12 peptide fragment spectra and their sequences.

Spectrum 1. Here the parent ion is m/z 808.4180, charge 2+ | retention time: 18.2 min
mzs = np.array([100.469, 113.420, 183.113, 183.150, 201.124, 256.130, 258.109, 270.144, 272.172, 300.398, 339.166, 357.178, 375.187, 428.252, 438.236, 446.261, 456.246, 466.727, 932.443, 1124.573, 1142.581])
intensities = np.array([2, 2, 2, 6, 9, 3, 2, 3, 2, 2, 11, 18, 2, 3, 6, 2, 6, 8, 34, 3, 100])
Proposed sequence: VTSSVPLPSGGTSSPSR
Reliability: fairly high, 90%
Explained intensity: 81%
Annotation: y12+ = 1142.58 | y10+ = 932.44 | b4-H2O+ = 357.18 | b2+ = 201.12 | y10++ = 466.73 | b5-H2O+ = 456.25 | y12-H2O+ = 1124.57 | b3-H2O+ = 270.14 | b2-H2O+ = 183.11 | b4+ = 375.19

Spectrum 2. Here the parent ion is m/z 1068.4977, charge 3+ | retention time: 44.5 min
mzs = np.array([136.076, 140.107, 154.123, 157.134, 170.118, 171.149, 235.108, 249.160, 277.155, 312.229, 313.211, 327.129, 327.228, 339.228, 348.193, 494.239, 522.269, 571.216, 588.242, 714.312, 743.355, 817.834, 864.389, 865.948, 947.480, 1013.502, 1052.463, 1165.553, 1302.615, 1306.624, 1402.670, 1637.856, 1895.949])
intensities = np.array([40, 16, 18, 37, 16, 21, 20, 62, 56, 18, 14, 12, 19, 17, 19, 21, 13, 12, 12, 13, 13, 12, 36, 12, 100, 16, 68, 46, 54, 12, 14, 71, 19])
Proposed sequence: IYAEDPDNNFMPGAGPLVHLSTPSADMSTR
Reliability: fairly high, 90%
Explained intensity: 60%
Annotation: y19++ = 947.48 | y10+ = 1052.46 | a2+ = 249.16 | b2+ = 277.16 | y12+ = 1302.62 | y11+ = 1165.55 | immonium Y = 136.08 | y8+ = 864.39 | y4+ = 494.24 | internal YA = 235.11 | b3+ = 348.19 | y25++ = 1306.62 | internal PDNNF = 588.24 | internal PDN = 327.13

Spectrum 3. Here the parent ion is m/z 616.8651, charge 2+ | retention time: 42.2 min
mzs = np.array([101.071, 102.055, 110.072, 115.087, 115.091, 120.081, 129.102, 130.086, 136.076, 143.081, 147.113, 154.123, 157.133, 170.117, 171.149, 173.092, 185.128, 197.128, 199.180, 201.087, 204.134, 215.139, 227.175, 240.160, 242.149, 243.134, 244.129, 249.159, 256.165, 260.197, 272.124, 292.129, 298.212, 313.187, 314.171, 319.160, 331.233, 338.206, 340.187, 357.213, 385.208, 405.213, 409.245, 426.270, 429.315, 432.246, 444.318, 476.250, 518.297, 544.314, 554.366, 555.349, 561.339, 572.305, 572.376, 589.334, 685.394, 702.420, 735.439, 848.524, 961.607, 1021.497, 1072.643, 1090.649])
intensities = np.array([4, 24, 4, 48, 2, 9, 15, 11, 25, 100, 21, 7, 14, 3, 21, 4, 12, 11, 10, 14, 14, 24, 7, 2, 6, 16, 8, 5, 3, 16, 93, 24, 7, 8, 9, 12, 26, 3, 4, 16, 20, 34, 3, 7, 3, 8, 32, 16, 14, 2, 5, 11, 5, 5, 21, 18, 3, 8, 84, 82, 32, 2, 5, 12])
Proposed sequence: AAEILYQLALK
Reliability: high, 99%
Explained intensity: 85%
Annotation: b2+ = 143.08 | b3+ = 272.12 | y6+ = 735.44 | y7+ = 848.52 | a2+ = 115.09 | internal LYQ = 405.21 | y8+ = 961.61 | y4+ = 444.32 | y3+ = 331.23 | immonium Y = 136.08 | internal EI-CO = 215.14 | internal YQ = 292.13 | immonium E = 102.06 | y1+ = 147.11 | y5+ = 572.38 | b4+ = 385.21 | internal YQLA = 476.25 | y2+ = 260.20 | internal EI = 243.13 | a4+ = 357.21 | y1-H2O+ = 129.10 | internal LA-CO = 157.13 | internal AE = 201.09 | internal ILYQ = 518.30 | internal LA = 185.13 | y9+ = 1090.65 | y1-NH3+ = 130.09 | y5-NH3+ = 555.35 | internal IL-CO = 199.18 | internal AEI = 314.17 | a3+ = 244.13 | internal QLA = 313.19 | internal LAL = 298.21 | internal IL = 227.18 | internal QLAL = 426.27 | internal QL = 242.15 | y9-H2O+ = 1072.64 | immonium Q = 101.07 | internal AE-CO = 173.09

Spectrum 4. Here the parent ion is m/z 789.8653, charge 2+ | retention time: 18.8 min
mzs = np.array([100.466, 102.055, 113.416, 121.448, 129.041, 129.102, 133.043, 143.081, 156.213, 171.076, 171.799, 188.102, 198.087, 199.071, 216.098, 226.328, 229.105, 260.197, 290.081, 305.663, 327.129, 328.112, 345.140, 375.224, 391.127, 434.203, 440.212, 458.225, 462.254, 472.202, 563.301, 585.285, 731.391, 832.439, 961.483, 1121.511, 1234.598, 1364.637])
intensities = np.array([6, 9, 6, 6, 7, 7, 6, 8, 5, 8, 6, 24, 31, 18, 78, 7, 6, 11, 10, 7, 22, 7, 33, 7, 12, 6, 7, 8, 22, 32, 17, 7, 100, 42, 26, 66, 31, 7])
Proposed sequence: NTELC(+57.02)ETPATSDIK
Reliability: fairly high, 90%
Explained intensity: 88%
Annotation: y7+ = 731.39 | b2+ = 216.10 | y10+ = 1121.51 | y8+ = 832.44 | b3+ = 345.14 | internal PATSD = 472.20 | y11+ = 1234.60 | b2-H2O+ = 198.09 | y9+ = 961.48 | a2+ = 188.10 | b3-H2O+ = 327.13 | y4+ = 462.25 | b2-NH3+ = 199.07 | y5+ = 563.30 | internal C(+57.02)ET = 391.13 | y2+ = 260.20 | internal C(+57.02)E = 290.08 | immonium E = 102.06 | b4+ = 458.23 | b3-NH3+ = 328.11 | internal PATSDI = 585.29 | b4-H2O+ = 440.21 | y1-H2O+ = 129.10 | y3+ = 375.22 | immonium C(cam) = 133.04

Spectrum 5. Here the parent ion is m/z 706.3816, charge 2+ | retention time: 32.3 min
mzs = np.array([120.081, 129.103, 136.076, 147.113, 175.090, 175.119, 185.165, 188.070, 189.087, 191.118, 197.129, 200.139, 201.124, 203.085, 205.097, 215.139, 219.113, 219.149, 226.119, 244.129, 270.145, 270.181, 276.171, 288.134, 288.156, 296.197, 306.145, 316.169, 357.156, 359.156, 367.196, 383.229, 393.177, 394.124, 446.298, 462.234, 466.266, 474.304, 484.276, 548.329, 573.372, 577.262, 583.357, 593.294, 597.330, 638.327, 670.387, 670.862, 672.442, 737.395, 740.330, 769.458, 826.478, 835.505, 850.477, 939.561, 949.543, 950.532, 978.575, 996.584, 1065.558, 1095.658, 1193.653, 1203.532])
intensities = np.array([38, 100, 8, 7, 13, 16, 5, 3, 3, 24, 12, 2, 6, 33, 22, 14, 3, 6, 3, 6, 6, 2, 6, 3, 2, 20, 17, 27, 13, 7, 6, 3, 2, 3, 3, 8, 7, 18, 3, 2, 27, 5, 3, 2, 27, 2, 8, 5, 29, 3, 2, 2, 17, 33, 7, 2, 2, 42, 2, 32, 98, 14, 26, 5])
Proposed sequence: AFKDDYVVSLVR
Reliability: high, 99%
Explained intensity: 50%
Annotation: y9+ = 1065.56 | y8+ = 950.53 | immonium F = 120.08 | y7+ = 835.51 | y6+ = 672.44 | y10++ = 597.33 | y5+ = 573.37 | y10+ = 1193.65 | a2+ = 191.12 | y4+ = 474.30 | y1+ = 175.12 | immonium Y = 136.08 | b4+ = 462.23 | internal KDD = 359.16 | internal FK = 276.17 | internal SL = 201.12 | internal KD = 244.13 | b5+ = 577.26 | y11++ = 670.86 | b2+ = 219.11 | internal DDY = 394.12 | b6+ = 740.33

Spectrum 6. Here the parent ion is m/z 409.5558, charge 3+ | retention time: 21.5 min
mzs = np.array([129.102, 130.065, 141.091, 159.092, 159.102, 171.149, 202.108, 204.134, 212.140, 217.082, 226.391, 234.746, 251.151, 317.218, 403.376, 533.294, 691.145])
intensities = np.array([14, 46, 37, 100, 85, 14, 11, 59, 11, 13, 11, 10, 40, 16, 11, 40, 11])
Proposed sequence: IHGTVWSEIGK
Reliability: fairly high, 90%
Explained intensity: 53%
Annotation: immonium W = 159.09 | y2+ = 204.13 | b2+ = 251.15 | y5+ = 533.29 | y3+ = 317.22 | y1-H2O+ = 129.10 | internal SE = 217.08

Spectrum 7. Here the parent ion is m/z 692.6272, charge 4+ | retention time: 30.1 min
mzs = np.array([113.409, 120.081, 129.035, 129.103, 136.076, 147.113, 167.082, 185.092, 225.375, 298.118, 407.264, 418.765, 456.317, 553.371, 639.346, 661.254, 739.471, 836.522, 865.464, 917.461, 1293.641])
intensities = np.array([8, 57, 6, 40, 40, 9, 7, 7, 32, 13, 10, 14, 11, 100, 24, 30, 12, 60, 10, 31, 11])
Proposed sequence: KLSSAEETAFQTPKPSQTPSVPPLVK
Reliability: fairly high, 90%
Explained intensity: 74%
Annotation: y5+ = 553.37 | y8+ = 836.52 | immonium F = 120.08 | y1-H2O+ = 129.10 | b9+ = 917.46 | internal PKPSQT = 639.35 | y8++ = 418.77 | y7+ = 739.47 | b12+ = 1293.64 | y4+ = 456.32 | internal VPPL = 407.26 | y1+ = 147.11 | internal PS-H2O = 167.08 | internal PS = 185.09

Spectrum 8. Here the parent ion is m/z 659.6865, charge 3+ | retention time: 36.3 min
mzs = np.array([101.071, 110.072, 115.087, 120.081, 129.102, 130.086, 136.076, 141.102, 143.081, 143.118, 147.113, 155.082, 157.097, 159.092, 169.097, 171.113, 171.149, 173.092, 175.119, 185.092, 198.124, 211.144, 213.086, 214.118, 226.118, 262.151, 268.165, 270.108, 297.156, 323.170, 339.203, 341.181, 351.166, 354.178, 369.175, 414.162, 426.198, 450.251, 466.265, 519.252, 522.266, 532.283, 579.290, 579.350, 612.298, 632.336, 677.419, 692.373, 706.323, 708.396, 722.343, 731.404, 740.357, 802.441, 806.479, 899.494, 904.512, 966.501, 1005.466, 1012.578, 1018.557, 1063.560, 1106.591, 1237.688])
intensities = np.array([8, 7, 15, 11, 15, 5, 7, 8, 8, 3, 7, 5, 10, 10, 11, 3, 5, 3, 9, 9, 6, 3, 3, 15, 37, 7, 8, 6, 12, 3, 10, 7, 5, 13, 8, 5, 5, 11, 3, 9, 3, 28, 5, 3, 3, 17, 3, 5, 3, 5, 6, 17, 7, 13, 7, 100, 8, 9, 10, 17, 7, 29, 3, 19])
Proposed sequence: EASVGPAQPQLPAVLQESR
Reliability: high, 99%
Explained intensity: 53%
Annotation: y8+ = 899.49 | internal GPA = 226.12 | y11+ = 1237.69 | y9+ = 1012.58 | y6+ = 731.40 | y5+ = 632.34 | internal QPQ = 354.18 | y7+ = 802.44 | internal PAQ = 297.16 | y8++ = 450.25 | internal PQL = 339.20 | y4+ = 519.25 | y1+ = 175.12 | immonium Q = 101.07 | internal PAV = 268.17 | b4-H2O+ = 369.18 | b8+ = 740.36 | y2+ = 262.15 | internal SVGP = 341.18 | b8-H2O+ = 722.34 | b3-H2O+ = 270.11 | b5-H2O+ = 426.20 | internal PAQPQ = 522.27 | a2+ = 173.09 | b7+ = 612.30

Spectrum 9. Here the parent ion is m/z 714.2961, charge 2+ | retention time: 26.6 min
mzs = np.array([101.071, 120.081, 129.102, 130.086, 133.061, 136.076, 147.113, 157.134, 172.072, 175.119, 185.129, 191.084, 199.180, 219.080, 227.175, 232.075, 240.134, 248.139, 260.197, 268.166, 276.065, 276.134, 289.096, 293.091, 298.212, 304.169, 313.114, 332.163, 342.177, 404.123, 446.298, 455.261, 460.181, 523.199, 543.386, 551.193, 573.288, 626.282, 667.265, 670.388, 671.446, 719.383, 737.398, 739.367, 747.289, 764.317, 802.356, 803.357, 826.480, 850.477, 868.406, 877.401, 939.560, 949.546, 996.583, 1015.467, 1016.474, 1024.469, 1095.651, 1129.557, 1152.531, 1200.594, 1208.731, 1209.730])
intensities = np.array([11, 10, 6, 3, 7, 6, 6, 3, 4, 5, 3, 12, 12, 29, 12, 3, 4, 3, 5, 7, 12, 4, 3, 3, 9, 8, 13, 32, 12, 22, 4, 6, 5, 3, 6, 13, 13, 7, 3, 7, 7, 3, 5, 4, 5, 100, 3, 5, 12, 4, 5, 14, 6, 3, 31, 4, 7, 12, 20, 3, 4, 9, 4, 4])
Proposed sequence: DC(+57.02)QFLPGGSMC(+57.02)R
Reliability: high, 99%
Explained intensity: 36%
Annotation: y7+ = 764.32 | b3+ = 404.12 | y8+ = 877.40 | b4+ = 551.19 | y9+ = 1024.47 | b2+ = 276.07 | immonium Q = 101.07 | immonium F = 120.08 | internal LPG = 268.17 | y7-NH3+ = 747.29 | y1+ = 175.12 | y10+ = 1152.53 | y6+ = 667.27 | a4+ = 523.20

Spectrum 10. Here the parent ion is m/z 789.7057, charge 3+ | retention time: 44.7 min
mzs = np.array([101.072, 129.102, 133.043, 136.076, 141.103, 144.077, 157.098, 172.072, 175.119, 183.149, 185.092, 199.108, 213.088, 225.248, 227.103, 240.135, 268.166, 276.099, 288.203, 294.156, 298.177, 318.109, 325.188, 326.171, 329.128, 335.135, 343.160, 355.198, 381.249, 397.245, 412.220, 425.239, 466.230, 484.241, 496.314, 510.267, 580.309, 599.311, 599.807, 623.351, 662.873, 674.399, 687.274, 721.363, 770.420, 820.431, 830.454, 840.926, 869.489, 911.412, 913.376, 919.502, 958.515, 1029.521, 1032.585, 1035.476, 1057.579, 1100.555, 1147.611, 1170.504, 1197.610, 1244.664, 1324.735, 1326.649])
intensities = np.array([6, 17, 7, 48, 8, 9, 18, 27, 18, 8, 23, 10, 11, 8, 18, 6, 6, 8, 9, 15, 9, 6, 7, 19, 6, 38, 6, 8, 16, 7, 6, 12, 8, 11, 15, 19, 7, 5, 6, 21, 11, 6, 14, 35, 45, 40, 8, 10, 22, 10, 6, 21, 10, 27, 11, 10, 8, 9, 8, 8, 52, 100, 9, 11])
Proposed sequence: SPLNC(+57.02)DPEKEPAC(+57.02)VFLSFTR
Reliability: high, 99%
Explained intensity: 38%
Annotation: y10+ = 1197.61 | y6+ = 770.42 | y8+ = 1029.52 | b2+ = 185.09 | y7+ = 869.49 | y5+ = 623.35 | y4+ = 510.27 | y1+ = 175.12 | a2+ = 157.10 | b6+ = 687.27 | internal PEKE = 484.24 | y11+ = 1326.65 | y17++ = 1035.48 | y14++ = 840.93 | y9+ = 1100.56 | b3+ = 298.18 | internal PEK = 355.20 | b10+ = 1170.50 | immonium C(cam) = 133.04 | internal PLN = 325.19 | b4+ = 412.22 | internal PAC(+57.02) = 329.13 | y10++ M+1 = 599.81 | b8+ = 913.38 | y10++ = 599.31

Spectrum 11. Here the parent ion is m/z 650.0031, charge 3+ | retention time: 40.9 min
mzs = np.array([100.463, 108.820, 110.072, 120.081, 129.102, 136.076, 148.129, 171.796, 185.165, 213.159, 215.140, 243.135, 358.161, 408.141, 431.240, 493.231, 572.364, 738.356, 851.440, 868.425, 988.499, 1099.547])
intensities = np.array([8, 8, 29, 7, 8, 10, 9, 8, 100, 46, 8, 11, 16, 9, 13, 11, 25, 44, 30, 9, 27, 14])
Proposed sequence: IVIEDYVQHLSGYHFK
Reliability: fairly high, 90%
Explained intensity: 82%
Annotation: a2+ = 185.17 | b2+ = 213.16 | y6+ = 738.36 | y7+ = 851.44 | immonium H = 110.07 | y8+ = 988.50 | internal IED = 358.16 | y3+ = 431.24 | internal IE = 243.14 | immonium Y = 136.08 | internal EDY = 408.14 | y14++ = 868.43 | y1-H2O+ = 129.10 | internal IE-CO = 215.14 | immonium F = 120.08

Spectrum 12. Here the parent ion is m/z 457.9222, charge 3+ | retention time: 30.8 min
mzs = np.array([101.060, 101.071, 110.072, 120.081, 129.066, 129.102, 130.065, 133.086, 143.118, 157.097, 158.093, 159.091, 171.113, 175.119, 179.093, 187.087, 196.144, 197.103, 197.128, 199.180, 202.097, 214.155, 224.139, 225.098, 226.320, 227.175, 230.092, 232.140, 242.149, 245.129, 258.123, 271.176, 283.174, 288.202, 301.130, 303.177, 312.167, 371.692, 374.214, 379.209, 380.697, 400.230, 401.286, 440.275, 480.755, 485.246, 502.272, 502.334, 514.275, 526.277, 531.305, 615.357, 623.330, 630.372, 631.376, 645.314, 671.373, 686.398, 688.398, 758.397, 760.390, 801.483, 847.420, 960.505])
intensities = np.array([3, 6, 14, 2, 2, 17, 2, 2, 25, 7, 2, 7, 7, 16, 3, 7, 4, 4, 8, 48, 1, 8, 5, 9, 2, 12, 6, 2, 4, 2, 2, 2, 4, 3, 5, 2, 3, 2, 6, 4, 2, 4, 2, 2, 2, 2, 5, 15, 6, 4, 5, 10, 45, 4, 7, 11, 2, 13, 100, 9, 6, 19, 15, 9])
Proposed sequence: AVQIISHPFFGR
Reliability: high, 99%
Explained intensity: 29%
Annotation: y5+ = 623.33 | a2+ = 143.12 | y1+ = 175.12 | y7+ = 847.42 | immonium H = 110.07 | y8+ = 960.51 | b2+ = 171.11 | immonium Q = 101.07 | y6+ = 760.39 | y3+ = 379.21 | y4+ = 526.28 | y5++ = 312.17 | immonium F = 120.08 | a3+ = 271.18 | y8++ = 480.76 | y6++ = 380.70 | y2+ = 232.14 | y1-NH3+ = 158.09

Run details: The specimen is from Mus musculus. Experimental condition: strain: NIH3T3; material: cell lysate; extract: biotinylated 20(S)-hydroxycholesterol probe pulldown. Proteolytic enzyme: trypsin. Fragmentation was carried out by HCD.